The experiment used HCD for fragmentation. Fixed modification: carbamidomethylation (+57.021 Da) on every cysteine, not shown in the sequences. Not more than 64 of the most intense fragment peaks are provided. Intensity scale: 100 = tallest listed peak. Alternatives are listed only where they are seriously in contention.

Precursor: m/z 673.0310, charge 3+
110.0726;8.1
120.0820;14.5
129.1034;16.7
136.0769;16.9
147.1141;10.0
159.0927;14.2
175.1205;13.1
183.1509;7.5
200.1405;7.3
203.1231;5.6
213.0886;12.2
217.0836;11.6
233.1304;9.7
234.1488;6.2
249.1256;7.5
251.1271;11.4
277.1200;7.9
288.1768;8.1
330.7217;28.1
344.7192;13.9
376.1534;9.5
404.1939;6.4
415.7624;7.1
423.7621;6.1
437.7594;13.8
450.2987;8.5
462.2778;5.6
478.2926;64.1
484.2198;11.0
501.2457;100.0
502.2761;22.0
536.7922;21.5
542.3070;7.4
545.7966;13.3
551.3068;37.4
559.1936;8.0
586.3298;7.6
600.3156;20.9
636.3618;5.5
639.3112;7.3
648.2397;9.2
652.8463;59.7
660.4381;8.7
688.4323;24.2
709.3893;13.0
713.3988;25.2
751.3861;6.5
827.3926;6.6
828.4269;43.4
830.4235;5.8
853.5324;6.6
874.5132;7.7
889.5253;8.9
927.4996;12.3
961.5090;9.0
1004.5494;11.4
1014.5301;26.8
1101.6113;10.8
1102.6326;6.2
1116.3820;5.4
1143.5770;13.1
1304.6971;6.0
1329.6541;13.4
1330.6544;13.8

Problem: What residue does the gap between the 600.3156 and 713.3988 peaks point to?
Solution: The peaks are 113.0832 apart, matching leucine or isoleucine (L/I) with residue mass 113.0841.

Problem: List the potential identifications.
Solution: RALHPLWESVDLVPGGDR (confidence 99%)

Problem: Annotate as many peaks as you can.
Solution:
- y1, 175.1205
- y4, 404.1939
- y5, 501.2457
- y5++, 251.1271
- y6, 600.3156
- y7, 713.3988
- y8, 828.4269
- y9, 927.4996
- y10, 1014.5301
- y11, 1143.5770
- y12, 1329.6541
- b4, 478.2926
- b5++, 288.1768
- b6, 688.4323
- b6++, 344.7192
- b7, 874.5132
- b7++, 437.7594
- b9++, 545.7966
- b11, 1304.6971
- b11++, 652.8463
- b12++, 709.3893
- y5-NH3, 484.2198
- y15-NH3++, 830.4235
- b9-H2O++, 536.7922
- b10-H2O++, 586.3298
- a4, 450.2987
- a6, 660.4381
- ES internal, 217.0836
- H immonium, 110.0726
- W immonium, 159.0927
- y12 isotope, 1330.6544

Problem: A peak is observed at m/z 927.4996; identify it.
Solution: Ion y9 is the peak at m/z 927.4996: the last 9 residues (VDLVPGGDR), charge 1+.

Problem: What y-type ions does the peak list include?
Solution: y1, y4, y5, y6, y7, y8, y9, y10, y11 and y12.